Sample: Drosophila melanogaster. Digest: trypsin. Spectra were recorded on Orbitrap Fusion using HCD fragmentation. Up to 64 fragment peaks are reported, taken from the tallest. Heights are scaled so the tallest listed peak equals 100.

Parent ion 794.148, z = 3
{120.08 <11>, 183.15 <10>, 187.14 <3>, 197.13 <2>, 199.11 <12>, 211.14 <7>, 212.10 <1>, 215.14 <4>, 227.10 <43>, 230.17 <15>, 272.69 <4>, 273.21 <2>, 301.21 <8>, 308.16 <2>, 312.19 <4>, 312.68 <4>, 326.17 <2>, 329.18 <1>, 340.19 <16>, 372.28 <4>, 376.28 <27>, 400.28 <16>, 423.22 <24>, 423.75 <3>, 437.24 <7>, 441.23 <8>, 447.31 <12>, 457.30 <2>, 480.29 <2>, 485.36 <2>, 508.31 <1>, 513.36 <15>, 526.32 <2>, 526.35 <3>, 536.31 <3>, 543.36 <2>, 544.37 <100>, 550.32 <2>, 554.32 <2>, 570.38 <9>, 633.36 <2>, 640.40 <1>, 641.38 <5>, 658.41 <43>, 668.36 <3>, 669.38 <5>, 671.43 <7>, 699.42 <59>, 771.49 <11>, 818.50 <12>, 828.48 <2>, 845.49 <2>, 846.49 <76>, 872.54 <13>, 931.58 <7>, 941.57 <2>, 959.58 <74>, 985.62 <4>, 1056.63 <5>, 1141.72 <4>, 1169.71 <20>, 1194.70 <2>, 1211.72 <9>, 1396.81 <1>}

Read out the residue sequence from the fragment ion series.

Precursor neutral mass is 2379.422 Da (m/z 794.148, charge state 3+).

The y series goes from the C-terminus, and its starting value is water plus a proton (19.018):
y1 376.28: +357.26 = K(+229.16)
y2 447.31: +71.03 = A
y3 544.37: +97.06 = P
y4 658.41: +114.04 = N
y5 771.49: +113.08 = L/I
y6 872.54: +101.05 = T
y7 985.62: +113.08 = L/I
y9 1211.72: +226.10 = a mass that would fit E + P
Spacing between the final y ion and MH+: 1168.71 = a stretch that the mass alone does not identify

b ions in order from the N-terminus, measured from a proton (1.007):
b1 301.21: +300.20 = A with the terminal +229.16
b2 400.28: +99.07 = V
b3 513.36: +113.08 = L/I
b4 570.38: +57.02 = G
b5 699.42: +129.04 = E
b6 846.49: +147.07 = F
b7 959.58: +113.09 = L/I
b8 1056.63: +97.05 = P
b9 1169.71: +113.08 = L/I

Reading, N- to C-terminus: [TMT6plex]-AVLGEFLPL{226.10}LTLNPAK[TMT6plex] (unresolved stretches are given as masses). Read L as L or I.

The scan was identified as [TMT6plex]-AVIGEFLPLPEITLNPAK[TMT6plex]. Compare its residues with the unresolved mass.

The gap of 226.10 is PE, calculated 226.095.
The peptide's calculated mass is 2379.418 Da.

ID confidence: 99%
Ions assigned: 376.28 -> y1, 447.31 -> y2, 544.37 -> y3, 272.69 -> y3²⁺, 658.41 -> y4, 771.49 -> y5, 872.54 -> y6, 985.62 -> y7, 1211.72 -> y9, 301.21 -> b1, 400.28 -> b2, 513.36 -> b3, 570.38 -> b4, 699.42 -> b5, 846.49 -> b6, 959.58 -> b7, 1056.63 -> b8, 1169.71 -> b9, 526.35 -> y3-H2O, 640.40 -> y4-H2O, 641.38 -> y4-NH3, 1194.70 -> y9-NH3, 828.48 -> b6-H2O, 941.57 -> b7-H2O, 273.21 -> a1, 372.28 -> a2, 485.36 -> a3, 671.43 -> a5, 818.50 -> a6, 931.58 -> a7, 1141.72 -> a9, 183.15 -> LP-CO internal, 187.14 -> IT-CO internal, 197.13 -> IT-H2O internal, 199.11 -> PE-CO internal, 211.14 -> LP internal, 212.10 -> NP internal, 215.14 -> IT internal, 227.10 -> PE internal, 329.18 -> TLN internal, 340.19 -> LPE internal, 437.24 -> PLPE internal, 441.23 -> PEIT internal, 550.32 -> PLPEI internal, 554.32 -> PEITL internal, 668.36 -> PEITLN internal, 120.08 -> immonium F, 230.17 -> intact tag